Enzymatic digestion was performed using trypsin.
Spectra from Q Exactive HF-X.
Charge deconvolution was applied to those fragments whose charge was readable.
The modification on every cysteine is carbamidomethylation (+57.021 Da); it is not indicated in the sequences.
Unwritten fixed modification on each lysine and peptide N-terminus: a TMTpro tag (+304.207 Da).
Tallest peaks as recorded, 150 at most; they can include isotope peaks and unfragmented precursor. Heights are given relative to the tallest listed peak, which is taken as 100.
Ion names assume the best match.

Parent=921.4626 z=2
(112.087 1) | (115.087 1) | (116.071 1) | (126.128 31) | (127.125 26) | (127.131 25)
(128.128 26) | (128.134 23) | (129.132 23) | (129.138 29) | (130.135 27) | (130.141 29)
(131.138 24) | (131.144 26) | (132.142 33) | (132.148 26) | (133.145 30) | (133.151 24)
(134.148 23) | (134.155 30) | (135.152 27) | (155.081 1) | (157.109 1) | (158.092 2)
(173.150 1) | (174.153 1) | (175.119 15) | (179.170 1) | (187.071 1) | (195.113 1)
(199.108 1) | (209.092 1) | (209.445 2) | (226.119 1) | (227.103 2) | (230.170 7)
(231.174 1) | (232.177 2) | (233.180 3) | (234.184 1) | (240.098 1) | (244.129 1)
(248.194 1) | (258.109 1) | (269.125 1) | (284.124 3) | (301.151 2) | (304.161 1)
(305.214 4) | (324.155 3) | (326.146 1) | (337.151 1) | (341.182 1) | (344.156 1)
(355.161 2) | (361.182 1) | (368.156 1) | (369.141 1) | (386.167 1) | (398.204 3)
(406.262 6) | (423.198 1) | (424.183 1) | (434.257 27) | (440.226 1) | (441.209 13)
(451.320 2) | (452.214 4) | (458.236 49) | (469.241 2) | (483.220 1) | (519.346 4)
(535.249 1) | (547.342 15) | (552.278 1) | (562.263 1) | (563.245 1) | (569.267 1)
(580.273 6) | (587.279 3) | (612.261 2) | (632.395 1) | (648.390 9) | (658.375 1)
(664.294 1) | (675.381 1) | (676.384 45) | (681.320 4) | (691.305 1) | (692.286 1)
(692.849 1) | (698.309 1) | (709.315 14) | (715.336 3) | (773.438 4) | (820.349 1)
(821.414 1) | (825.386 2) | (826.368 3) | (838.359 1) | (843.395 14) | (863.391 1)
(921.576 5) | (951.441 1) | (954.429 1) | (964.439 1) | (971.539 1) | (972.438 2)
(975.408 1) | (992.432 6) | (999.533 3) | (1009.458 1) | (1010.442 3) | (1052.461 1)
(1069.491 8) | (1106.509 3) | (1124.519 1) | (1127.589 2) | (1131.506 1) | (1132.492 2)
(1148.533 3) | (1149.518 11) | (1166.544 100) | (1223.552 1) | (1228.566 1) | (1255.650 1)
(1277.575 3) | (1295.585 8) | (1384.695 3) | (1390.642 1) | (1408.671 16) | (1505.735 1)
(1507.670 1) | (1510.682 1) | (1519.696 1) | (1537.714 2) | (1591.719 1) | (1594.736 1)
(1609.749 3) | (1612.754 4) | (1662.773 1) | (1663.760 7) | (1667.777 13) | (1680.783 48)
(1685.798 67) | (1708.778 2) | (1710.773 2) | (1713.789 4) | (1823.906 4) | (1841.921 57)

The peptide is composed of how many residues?
13 residues long.

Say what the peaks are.
175.119 (y1+) | 304.161 (y2+) | 361.182 (y3+) | 458.236 (y4+) | 587.279 (y5+) | 715.336 (y6+) | 843.395 (y7+) | 972.438 (y8+) | 1069.491 (y9+) | 535.249 (y9++) | 1166.544 (y10+) | 1295.585 (y11+) | 1408.671 (y12+) | 434.257 (b1+) | 547.342 (b2+) | 676.384 (b3+) | 773.438 (b4+) | 999.533 (b6+) | 1127.589 (b7+) | 1255.650 (b8+) | 1384.695 (b9+) | 157.109 (y1-H2O+) | 158.092 (y1-NH3+) | 344.156 (y3-NH3+) | 440.226 (y4-H2O+) | 441.209 (y4-NH3+) | 569.267 (y5-H2O+) | 698.309 (y6-NH3+) | 825.386 (y7-H2O+) | 826.368 (y7-NH3+) | 954.429 (y8-H2O+) | 1052.461 (y9-NH3+) | 1148.533 (y10-H2O+) | 1149.518 (y10-NH3+) | 1277.575 (y11-H2O+) | 658.375 (b3-H2O+) | 406.262 (a1+) | 519.346 (a2+) | 648.390 (a3+) | 971.539 (a6+) | 1841.921 (precursor+) | 155.081 (int PG) | 187.071 (int GE) | 195.113 (int PP) | 199.108 (int EP-CO) | 209.092 (int EP-H2O) | 227.103 (int EP) | 240.098 (int EQ-H2O) | 258.109 (int EQ) | 284.124 (int EPG) | 324.155 (int EPP) | 337.151 (int PEQ-H2O) | 355.161 (int PEQ) | 368.156 (int EQQ-H2O) | 386.167 (int EQQ) | 452.214 (int PPEQ) | 483.220 (int PEQQ) | 580.273 (int PPEQQ) | 612.261 (int PEQQE) | 709.315 (int PPEQQE) | 112.087 (immonium R-NH3) | 305.214 (whole tag) | 126.128 (tag reporter) | 127.125 (tag reporter) | 127.131 (tag reporter) | 128.128 (tag reporter) | 128.134 (tag reporter) | 129.132 (tag reporter) | 129.138 (tag reporter) | 130.135 (tag reporter) | 130.141 (tag reporter) | 131.138 (tag reporter) | 131.144 (tag reporter) | 132.142 (tag reporter) | 132.148 (tag reporter) | 133.145 (tag reporter) | 133.151 (tag reporter) | 134.148 (tag reporter) | 134.155 (tag reporter) | 135.152 (tag reporter)

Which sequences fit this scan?
ELEPPEQQEPGER, 0.99

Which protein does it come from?
Integrin alpha-7 (ITGA7, Q13683), residues 959 to 971.

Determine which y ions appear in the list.
y1, y2, y3, y4, y5, y6, y7, y8, y9, y10, y11 and y12.

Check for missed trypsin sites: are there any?
No.

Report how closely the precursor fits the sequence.
The calculated m/z is 921.4637, so the error is -1.1 ppm.